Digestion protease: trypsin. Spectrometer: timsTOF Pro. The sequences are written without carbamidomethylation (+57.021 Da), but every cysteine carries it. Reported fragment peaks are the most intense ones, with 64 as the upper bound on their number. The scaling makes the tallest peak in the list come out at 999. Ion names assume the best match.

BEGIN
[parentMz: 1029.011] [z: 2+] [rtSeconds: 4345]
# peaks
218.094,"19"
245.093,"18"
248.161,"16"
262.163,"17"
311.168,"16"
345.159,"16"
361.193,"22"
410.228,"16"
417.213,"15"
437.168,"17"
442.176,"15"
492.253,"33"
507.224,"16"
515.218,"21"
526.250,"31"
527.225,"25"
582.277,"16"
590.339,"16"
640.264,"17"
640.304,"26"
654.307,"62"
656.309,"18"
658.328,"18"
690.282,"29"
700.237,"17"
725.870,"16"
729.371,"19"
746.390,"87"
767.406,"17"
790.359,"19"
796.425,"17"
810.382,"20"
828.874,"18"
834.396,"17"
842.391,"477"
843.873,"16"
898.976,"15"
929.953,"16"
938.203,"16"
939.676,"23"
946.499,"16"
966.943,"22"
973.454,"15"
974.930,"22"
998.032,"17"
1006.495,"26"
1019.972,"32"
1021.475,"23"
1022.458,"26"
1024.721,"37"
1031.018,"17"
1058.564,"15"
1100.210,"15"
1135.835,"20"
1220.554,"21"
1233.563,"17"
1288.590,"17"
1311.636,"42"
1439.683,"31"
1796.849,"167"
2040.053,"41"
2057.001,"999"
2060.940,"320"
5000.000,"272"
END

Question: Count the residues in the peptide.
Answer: It contains 17 residues.

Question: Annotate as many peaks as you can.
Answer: y2 +TK (248.161) | y4 +YD (526.250) | y5 +Q (654.307) | y6 +I (767.406) | y11 (1311.636) | y11(2+) (656.309) | y12 +Q (1439.683) | y14(2+) +PM[Oxidation] (842.391) | y15 +L (1796.849) | b6 (746.390) | b6-17 (729.371) | precursor (2057.001)

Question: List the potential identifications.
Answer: FLLPM[Oxidation]QPSCSLIQYDTK
Chance of being right: 99%
Alternatives: none in contention

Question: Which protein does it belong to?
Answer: Uncharacterized protein (IZO911_LOCUS38926, A0A819G7L2, Adineta steineri), residues 710 to 726; the same sequence is also encoded elsewhere (other genes: 7).

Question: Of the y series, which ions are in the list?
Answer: y2, y4, y5, y6, y11, y12, y14 and y15.